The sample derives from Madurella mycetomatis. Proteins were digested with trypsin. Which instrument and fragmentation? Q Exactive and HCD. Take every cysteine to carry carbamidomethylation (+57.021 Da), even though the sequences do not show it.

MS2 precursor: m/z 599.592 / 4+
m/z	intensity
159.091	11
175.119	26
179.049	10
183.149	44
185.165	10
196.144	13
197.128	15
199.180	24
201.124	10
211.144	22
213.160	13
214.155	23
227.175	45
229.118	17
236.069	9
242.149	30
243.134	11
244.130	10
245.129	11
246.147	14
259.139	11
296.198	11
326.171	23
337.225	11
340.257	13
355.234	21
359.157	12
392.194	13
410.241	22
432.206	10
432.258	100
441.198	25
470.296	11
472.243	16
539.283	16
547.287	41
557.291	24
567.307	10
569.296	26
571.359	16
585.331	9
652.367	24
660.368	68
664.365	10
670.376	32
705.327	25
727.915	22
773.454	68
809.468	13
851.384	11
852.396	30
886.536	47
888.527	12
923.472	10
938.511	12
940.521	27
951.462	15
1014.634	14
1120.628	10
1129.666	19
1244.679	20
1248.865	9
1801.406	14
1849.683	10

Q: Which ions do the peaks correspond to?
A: 175.12 y1, 432.26 y4, 547.29 y5, 660.37 y6, 773.45 y7, 886.54 y8, 1014.63 y9, 1129.67 y10, 1244.68 y11, 727.92 y13++, 557.29 b5, 670.38 b6, 259.14 y2-NH3, 410.24 b4-H2O, 539.28 b5-H2O, 652.37 b6-H2O, 183.15 internal-PL-CO, 185.17 internal-LV-CO, 199.18 internal-LI-CO, 201.12 internal-VT, 211.14 internal-PL, 213.16 internal-LV, 227.18 internal-LI, 229.12 internal-LD, 243.13 internal-LE, 244.13 internal-DK, 326.17 internal-PLD, 340.26 internal-LIL, 359.16 internal-DDK, 441.20 internal-PLDD, 470.30 internal-DKLI, 472.24 internal-LDDK, 569.30 internal-PLDDK

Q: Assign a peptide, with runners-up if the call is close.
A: EGKLELVTAPLDDKLILDGVTR - 99%

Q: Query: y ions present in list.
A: y1, y4, y5, y6, y7, y8, y9, y10, y11 and y13.

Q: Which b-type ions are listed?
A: b5 and b6.

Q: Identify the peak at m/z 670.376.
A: The peak at m/z 670.376 comes from b6, that is, the first 6 residues (EGKLEL), charge 1+.

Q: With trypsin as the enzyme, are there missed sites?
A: Yes, 2: after K3 and K14.